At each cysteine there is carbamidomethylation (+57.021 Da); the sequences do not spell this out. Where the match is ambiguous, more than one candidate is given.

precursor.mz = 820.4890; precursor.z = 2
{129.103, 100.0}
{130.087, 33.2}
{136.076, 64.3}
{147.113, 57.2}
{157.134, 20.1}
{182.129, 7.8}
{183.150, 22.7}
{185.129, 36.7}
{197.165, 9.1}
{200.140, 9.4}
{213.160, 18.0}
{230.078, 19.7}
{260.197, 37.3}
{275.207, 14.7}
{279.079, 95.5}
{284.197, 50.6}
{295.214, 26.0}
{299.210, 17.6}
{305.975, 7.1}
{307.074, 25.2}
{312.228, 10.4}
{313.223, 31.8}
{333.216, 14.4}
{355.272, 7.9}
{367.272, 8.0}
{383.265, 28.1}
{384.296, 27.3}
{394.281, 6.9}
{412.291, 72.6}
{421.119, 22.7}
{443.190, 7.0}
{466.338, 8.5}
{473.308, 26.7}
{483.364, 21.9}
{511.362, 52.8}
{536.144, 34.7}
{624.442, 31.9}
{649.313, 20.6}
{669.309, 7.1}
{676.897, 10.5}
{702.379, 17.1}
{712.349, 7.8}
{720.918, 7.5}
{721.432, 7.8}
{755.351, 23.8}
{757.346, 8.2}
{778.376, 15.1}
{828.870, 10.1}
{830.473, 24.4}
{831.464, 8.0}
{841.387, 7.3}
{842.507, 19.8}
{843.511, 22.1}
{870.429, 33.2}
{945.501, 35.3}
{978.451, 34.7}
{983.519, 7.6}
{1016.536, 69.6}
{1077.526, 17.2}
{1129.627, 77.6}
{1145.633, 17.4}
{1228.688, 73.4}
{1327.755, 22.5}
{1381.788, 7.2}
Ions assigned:
129.103  y1-H2O+
130.087  y1-NH3+
147.113  y1+
157.134  int(AL-CO)
182.129  b2-H2O+
185.129  int(AL)
200.140  b2+
213.160  int(LV)
230.078  int(ND)
260.197  y2+
284.197  int(ALV)
295.214  b3-H2O+
312.228  int(LVV)
313.223  b3+
383.265  int(ALVV)
384.296  a4+
394.281  b4-H2O+
412.291  b4+
443.190  int(NDNV)
473.308  y4+
483.364  a5+
511.362  b5+
624.442  b6+
702.379  y6+
720.918  y13++
830.473  y7+
945.501  y8+
1016.536  y9+
1129.627  y10+
1228.688  y11+
1327.755  y12+
Matches:
  KALVVIADKNDNVIK (confidence 99%)
Mass error: -2.1 ppm
Bonds covered: 11 of 14
Organism: Clostridioides difficile
Order not shown by the fragments: K1-A2, N10-D11, N12-V13

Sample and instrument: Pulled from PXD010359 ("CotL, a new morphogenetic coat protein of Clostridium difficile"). Organism(s): Clostridioides difficile 630. Recorded for this sample: strain: 630; material: spores; extract: total spore proteins, urea 8 M. The protease here was trypsin. Precursors were fragmented using HCD; instrument: Q Exactive HF.